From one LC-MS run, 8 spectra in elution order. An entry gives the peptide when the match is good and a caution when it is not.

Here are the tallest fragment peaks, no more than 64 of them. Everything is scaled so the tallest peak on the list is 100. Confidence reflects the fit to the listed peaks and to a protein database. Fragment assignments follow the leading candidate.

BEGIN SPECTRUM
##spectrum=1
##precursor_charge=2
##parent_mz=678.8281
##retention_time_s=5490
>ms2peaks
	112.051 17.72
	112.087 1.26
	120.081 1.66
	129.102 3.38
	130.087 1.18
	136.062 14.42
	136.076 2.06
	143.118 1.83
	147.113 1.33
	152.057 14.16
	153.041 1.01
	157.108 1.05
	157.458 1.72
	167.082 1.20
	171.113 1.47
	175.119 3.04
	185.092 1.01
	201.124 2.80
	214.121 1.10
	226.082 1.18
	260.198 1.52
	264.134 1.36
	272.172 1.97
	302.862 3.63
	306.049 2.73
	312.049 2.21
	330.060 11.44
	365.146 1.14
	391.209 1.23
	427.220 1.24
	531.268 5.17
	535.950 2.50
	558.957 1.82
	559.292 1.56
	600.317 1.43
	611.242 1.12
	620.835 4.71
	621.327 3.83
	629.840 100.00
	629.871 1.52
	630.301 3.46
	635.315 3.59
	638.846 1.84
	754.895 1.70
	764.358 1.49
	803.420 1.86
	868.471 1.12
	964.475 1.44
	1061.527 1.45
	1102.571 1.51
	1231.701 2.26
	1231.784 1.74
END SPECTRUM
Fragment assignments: nothing assigned
Candidate: no peptide assigned

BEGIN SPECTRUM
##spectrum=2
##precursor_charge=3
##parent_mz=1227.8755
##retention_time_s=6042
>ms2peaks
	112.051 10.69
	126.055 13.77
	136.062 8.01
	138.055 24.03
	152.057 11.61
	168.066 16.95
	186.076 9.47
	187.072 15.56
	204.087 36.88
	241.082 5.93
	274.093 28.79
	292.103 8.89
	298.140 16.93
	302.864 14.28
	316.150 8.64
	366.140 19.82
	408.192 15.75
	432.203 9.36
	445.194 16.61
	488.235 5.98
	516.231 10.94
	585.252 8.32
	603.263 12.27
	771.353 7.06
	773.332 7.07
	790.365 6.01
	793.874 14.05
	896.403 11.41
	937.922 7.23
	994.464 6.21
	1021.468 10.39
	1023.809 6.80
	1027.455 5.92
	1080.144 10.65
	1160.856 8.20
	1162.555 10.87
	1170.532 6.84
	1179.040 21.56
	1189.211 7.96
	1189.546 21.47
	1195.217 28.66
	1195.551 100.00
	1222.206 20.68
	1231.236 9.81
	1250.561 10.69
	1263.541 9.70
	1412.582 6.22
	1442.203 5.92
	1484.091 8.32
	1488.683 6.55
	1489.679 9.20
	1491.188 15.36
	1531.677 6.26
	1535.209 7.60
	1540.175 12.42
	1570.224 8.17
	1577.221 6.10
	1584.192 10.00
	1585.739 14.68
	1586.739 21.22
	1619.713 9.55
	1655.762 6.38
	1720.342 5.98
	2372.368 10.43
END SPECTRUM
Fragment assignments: 298.140 b(3)-H2O | 316.150 b(3) | 432.203 y(3) | 445.194 b(4) | 488.235 a(5) | 516.231 b(5) | 585.252 b(6)-H2O | 603.263 b(6) | 790.365 y(13)^2+ | 896.403 y(15)^2+ | 937.922 y(16)-H3PO4^2+ | 1195.217 precursor-H3PO4^3+ | 1195.551 precursor-H3PO4^3+ 13C | 1222.206 precursor-NH3^3+ | 1250.561 y(10) | 1263.541 y(21)^2+ | 1491.188 y(26)-H3PO4^2+ | 1531.677 y(26)-NH3^2+ | 1540.175 y(26)^2+ | 1570.224 y(28)-H3PO4^2+
Candidate: DSLEASPVLEDNSSHKT(+79.97)PDSLEPSPLKES(+79.97)PC(+57.02)R
Match probability: 65%
Could also be: DSLEASPVLEDNSSHKT(+79.97)PDSLEPS(+79.97)PLKESPC(+57.02)R, 20%
From protein: Ankyrin-2 (ANK2, Q01484)

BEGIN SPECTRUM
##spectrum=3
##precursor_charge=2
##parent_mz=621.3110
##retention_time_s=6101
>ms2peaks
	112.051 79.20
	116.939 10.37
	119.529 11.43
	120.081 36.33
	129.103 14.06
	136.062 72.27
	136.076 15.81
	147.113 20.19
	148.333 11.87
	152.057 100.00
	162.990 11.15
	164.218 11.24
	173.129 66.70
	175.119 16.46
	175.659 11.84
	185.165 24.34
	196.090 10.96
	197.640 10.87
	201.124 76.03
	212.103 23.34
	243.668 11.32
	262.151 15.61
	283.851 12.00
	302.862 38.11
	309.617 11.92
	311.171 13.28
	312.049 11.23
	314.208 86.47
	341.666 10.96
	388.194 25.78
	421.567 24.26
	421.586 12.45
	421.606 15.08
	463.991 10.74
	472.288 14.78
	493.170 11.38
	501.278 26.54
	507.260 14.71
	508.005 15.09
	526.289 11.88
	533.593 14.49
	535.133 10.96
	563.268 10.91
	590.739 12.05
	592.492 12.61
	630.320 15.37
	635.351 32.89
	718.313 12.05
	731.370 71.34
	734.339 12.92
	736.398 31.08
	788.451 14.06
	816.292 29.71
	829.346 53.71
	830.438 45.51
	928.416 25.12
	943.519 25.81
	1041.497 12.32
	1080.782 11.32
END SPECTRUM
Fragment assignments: 173.129 a(2) | 175.119 y(1) | 201.124 b(2) | 262.151 y(2) | 314.208 b(3) | 388.194 y(4)-H3PO4 | 501.278 y(5)-H3PO4 | 630.320 y(6)-H3PO4 | 731.370 y(7)-H3PO4 | 829.346 y(7) | 830.438 y(8)-H3PO4 | 928.416 y(8) | 943.519 y(9)-H3PO4 | 1041.497 y(9)
Candidate: SLLVTELGS(+79.97)SR
Match probability: 90%
Could also be: SLLVTELGSS(+79.97)R, 5%
Molecular formula: C49H89N14O21P; Calculated monoisotopic mass: 1240.6064 Da; Error: +0.8 ppm; From protein: Inositol monophosphatase 1 (IMPA1, P29218); Residues the ladder does not order: S1-L2, T5-S9

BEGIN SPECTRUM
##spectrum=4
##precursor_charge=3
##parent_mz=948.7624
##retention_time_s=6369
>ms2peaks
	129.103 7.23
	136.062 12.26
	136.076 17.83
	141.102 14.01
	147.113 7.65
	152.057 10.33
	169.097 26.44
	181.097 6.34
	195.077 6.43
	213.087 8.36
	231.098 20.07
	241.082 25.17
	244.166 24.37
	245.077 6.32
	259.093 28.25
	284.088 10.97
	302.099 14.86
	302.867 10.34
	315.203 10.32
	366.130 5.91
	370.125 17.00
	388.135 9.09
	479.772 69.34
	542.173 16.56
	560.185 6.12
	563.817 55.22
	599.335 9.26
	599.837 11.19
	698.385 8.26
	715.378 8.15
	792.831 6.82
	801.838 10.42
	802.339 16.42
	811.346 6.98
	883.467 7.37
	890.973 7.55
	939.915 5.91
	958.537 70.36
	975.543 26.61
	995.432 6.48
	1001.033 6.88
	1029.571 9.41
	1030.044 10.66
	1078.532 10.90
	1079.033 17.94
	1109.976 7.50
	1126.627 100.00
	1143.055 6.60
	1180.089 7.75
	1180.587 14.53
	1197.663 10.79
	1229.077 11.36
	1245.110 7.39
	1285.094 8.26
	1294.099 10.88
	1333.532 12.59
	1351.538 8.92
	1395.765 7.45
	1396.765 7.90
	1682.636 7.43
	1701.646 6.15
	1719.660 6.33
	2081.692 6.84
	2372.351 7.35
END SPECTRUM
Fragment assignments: 129.103 y(1)-H2O | 141.102 internal-AP-CO | 147.113 y(1) | 169.097 internal-AP | 231.098 a(2) | 241.082 b(2)-H2O | 244.166 y(2) | 245.077 internal-DE | 259.093 b(2) | 284.088 internal-EGD-H2O | 302.099 internal-EGD | 315.203 y(3) | 370.125 b(3)-H2O | 388.135 b(3) | 479.772 y(9)^2+ | 542.173 b(5)-H2O | 560.185 b(5) | 563.817 y(11)^2+ | 599.335 y(12)^2+ | 599.837 y(12)^2+ 13C | 698.385 y(14)^2+ | 958.537 y(9) | 1001.033 y(20)-H3PO4^2+ | 1029.571 y(10) | 1078.532 y(21)^2+ | 1079.033 y(21)^2+ 13C | 1126.627 y(11) | 1143.055 y(22)^2+ | 1180.089 y(24)-H3PO4^2+ | 1180.587 y(24)-H3PO4^2+ 13C | 1197.663 y(12) | 1229.077 y(24)^2+ | 1285.094 y(25)-NH3^2+ | 1351.538 b(13)-H3PO4 | 1395.765 y(14) | 1396.765 y(14) 13C
Candidate: EEEGDEGGQTHLS(+79.97)PTAPAPSAQLFAPK
Match probability: 85%
Could also be: EEEGDEGGQT(+79.97)HLSPTAPAPSAQLFAPK, 10%
Molecular formula: C119H183N32O47P; Calculated monoisotopic mass: 2843.2651 Da; Error: +0.1 ppm; From protein: Myotubularin-related protein 5 (SBF1, O95248); Residues the ladder does not order: G4-D5, G7-S13, P14-T15, P19-F24

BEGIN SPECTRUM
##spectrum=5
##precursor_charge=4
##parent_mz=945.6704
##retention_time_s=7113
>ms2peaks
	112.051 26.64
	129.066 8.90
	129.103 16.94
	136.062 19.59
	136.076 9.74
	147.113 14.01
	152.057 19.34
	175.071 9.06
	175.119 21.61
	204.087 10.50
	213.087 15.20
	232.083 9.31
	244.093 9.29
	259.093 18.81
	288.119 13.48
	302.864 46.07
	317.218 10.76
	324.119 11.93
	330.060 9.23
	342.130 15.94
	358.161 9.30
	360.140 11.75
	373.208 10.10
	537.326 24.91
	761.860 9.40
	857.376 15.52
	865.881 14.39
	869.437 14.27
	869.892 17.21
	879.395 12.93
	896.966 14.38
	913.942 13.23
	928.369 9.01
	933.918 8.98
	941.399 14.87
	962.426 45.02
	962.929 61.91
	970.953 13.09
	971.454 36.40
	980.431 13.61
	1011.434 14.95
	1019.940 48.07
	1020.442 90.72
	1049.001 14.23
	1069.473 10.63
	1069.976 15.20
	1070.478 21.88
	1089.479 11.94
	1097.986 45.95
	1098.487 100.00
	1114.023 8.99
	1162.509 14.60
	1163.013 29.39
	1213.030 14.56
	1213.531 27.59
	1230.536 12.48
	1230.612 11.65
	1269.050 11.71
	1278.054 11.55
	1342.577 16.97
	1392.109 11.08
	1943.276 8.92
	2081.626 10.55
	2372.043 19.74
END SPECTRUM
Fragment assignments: 175.071 b(2) | 175.119 y(1) | 244.093 b(3)-H2O | 288.119 internal-TEG | 342.130 internal-EET-H2O | 358.161 internal-VEE | 360.140 internal-EET | 537.326 y(4) | 933.918 y(17)^2+ | 962.426 y(18)^2+ | 962.929 y(18)^2+ 13C | 970.953 y(19)-H3PO4^2+ | 980.431 b(11)-H2O | 1011.434 y(19)-NH3^2+ | 1019.940 y(19)^2+ | 1020.442 y(19)^2+ 13C | 1049.001 y(21)-H3PO4^2+ | 1069.473 y(20)^2+ | 1069.976 y(20)^2+ 13C | 1070.478 y(20)^2+ 13C2 | 1089.479 y(21)-NH3^2+ | 1097.986 y(21)^2+ | 1098.487 y(21)^2+ 13C | 1162.509 y(22)^2+ | 1163.013 y(22)^2+ 13C | 1213.030 y(23)^2+ | 1213.531 y(23)^2+ 13C | 1269.050 y(24)-NH3^2+
Candidate: SSSSASSFASVVEETEGVDGEDTGLES(+79.97)VSSSGTPHKR
Match probability: 25%
Could also be: SSSSASSFASVVEETEGVDGEDTGLESVSSSGT(+79.97)PHKR, 15%; SSSSASSFASVVEETEGVDGEDT(+79.97)GLESVSSSGTPHKR, 15%; SSSSASSFASVVEETEGVDGEDTGLESVS(+79.97)SSGTPHKR, 15%

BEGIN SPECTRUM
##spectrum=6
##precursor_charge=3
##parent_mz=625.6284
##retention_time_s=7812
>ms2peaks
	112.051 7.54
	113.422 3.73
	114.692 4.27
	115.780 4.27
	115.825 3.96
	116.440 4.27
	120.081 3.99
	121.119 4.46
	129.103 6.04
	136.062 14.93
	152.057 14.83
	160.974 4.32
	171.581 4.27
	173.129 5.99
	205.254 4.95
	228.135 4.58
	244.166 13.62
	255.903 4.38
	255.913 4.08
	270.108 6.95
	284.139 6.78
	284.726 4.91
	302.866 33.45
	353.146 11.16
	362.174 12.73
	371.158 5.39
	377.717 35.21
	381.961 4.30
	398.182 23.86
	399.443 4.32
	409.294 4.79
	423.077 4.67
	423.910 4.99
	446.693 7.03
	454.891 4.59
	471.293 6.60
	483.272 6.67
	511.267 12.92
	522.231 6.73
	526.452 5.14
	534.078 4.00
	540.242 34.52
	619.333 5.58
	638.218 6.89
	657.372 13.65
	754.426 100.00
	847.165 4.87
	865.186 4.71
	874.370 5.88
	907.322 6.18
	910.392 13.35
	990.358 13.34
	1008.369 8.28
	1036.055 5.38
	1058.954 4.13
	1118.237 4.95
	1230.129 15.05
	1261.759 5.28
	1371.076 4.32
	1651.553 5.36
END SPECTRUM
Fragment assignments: 129.103 y(1)-H2O | 228.135 internal-NL | 244.166 y(2) | 270.108 internal-PGD | 284.139 internal-PW | 371.158 internal-PGDT | 377.717 y(6)^2+ | 398.182 internal-PWN | 471.293 y(4) | 511.267 internal-LPWN | 540.242 b(7)-H3PO4 | 619.333 y(11)^2+ | 638.218 b(7) | 657.372 y(5) | 754.426 y(6) | 907.322 b(10) | 910.392 b(11)-H3PO4 | 990.358 b(11)-H2O | 1008.369 b(11)
Candidate: SGSAS(+79.97)PAPGDTLPWNLPK
Match probability: 60%
Could also be: S(+79.97)GSASPAPGDTLPWNLPK, 20%; SGS(+79.97)ASPAPGDTLPWNLPK, 10%
From protein: Isoform 6 of Dystonin (DST, Q03001-11)

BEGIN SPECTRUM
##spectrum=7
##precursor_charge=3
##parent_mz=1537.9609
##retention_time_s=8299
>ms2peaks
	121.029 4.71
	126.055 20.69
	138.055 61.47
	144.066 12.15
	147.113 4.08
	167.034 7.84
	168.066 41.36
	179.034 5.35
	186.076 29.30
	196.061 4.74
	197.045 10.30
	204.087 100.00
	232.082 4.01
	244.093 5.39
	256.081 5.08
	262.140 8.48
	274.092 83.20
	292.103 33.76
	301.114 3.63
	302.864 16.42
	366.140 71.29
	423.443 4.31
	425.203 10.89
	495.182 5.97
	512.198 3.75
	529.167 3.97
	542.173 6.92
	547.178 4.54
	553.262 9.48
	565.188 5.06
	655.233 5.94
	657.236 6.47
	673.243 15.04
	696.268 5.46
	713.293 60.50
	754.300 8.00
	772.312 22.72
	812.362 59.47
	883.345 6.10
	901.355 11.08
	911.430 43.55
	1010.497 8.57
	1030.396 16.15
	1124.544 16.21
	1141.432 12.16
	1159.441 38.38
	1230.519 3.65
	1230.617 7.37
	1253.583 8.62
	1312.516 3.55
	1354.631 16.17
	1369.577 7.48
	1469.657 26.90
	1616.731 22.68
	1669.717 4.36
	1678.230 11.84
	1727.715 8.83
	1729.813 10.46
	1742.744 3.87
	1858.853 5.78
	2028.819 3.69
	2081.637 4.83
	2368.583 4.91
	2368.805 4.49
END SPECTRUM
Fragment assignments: 147.113 y(1) | 244.093 b(3) | 262.140 y(2) | 301.114 internal-DGQ | 425.203 y(3) | 553.262 y(4) | 655.233 b(7)-H2O | 673.243 b(7) | 696.268 y(5)-NH3 | 713.293 y(5) | 754.300 b(8)-H2O | 772.312 b(8) | 812.362 y(6) | 883.345 b(9)-H2O | 901.355 b(9) | 911.430 y(7) | 1010.497 y(8) | 1030.396 b(10) | 1124.544 y(9) | 1141.432 b(11)-H2O | 1159.441 b(11) | 1253.583 y(10) | 1354.631 y(11) | 1369.577 b(13) | 1469.657 y(12) | 1616.731 y(13) | 1678.230 y(29)-H3PO4^2+ | 1729.813 y(14) | 1742.744 y(30)-H3PO4^2+ | 1858.853 y(15) | 2028.819 b(19)
Candidate: DGAEDGQVEEEPLNSEDDVS(+79.97)DEEGQELFDTENVVVC(+57.02)QYDK
Match probability: 85%
Could also be: DGAEDGQVEEEPLNS(+79.97)EDDVSDEEGQELFDTENVVVC(+57.02)QYDK, 15%
Molecular formula: C186H280N47O86PS; Calculated monoisotopic mass: 4610.8440 Da; Error: +3.7 ppm; From protein: Transcription initiation factor IIA subunit 1 (GTF2A1, P52655); Residues the ladder does not order: D1-A3, E4-Q7, P12-L13, N14-V19, S20-Q25

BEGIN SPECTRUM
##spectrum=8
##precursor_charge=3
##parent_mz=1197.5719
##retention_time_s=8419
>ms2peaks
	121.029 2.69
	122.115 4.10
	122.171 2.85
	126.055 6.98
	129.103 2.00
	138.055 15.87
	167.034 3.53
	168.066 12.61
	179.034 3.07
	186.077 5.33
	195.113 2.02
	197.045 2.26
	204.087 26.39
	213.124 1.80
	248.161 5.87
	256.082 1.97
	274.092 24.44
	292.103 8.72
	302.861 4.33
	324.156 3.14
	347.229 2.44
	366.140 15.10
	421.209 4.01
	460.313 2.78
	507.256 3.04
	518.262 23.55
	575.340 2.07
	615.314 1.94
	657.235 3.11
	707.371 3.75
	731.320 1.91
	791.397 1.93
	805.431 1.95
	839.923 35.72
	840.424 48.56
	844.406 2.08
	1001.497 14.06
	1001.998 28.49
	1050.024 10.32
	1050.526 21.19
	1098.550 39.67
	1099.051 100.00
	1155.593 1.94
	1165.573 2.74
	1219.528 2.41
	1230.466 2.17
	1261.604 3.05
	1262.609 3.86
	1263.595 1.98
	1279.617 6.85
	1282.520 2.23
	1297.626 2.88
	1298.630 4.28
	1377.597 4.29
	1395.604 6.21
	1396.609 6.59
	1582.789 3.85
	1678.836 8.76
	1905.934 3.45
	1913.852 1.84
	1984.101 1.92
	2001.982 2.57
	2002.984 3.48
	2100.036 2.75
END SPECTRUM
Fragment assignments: 129.103 y(1)-H2O | 248.161 y(2) | 324.156 internal-PPE | 347.229 y(3) | 421.209 internal-PPPE | 460.313 y(4) | 518.262 internal-PPPPE | 575.340 y(5) | 615.314 internal-PPPPEP | 791.397 y(14)^2+ | 805.431 y(7) | 839.923 y(15)^2+ | 840.424 y(15)^2+ 13C | 1001.497 y(18)^2+ | 1001.998 y(18)^2+ 13C | 1050.024 y(19)^2+ | 1050.526 y(19)^2+ 13C | 1098.550 y(20)^2+ | 1099.051 y(20)^2+ 13C | 1165.573 y(10) | 1282.520 b(12) | 1297.626 b(13)-H3PO4 | 1298.630 b(13)-H3PO4 13C | 1377.597 b(13)-H2O | 1395.604 b(13) | 1396.609 b(13) 13C | 1678.836 y(15) | 2001.982 y(18) | 2002.984 y(18) 13C
Candidate: TS(+79.97)PSVASLSENELPPPPEPPGYVC(+57.02)SLTEDLVTK
Match probability: 40%
Could also be: TSPS(+79.97)VASLSENELPPPPEPPGYVC(+57.02)SLTEDLVTK, 20%; TSPSVAS(+79.97)LSENELPPPPEPPGYVC(+57.02)SLTEDLVTK, 15%; TSPSVASLS(+79.97)ENELPPPPEPPGYVC(+57.02)SLTEDLVTK, 5%

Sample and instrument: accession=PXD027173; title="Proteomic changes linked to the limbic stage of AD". The sample under study is from Homo sapiens. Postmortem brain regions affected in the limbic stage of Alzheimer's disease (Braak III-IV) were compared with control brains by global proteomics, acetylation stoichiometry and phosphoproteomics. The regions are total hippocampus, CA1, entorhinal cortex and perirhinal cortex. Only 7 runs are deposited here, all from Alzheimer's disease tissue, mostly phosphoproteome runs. Cryostat sections lysed in SDS/DTT, alkylated, ethanol precipitated; lysines chemically acetylated with NAS-d3 for global/acetylome, or Fe(III)-IMAC phosphopeptide enrichment; tryptic digestion; nanoLC C18 on Q Exactive HF-X, top20 or top15 DDA. Conditions of this sample: material: brain tissue, entorhinal cortex; clinical group: Alzheimer's disease (Braak stage III-IV); extract: Fe(III)-IMAC phosphopeptide enrichment. The digesting enzyme was trypsin. Frag. method: HCD.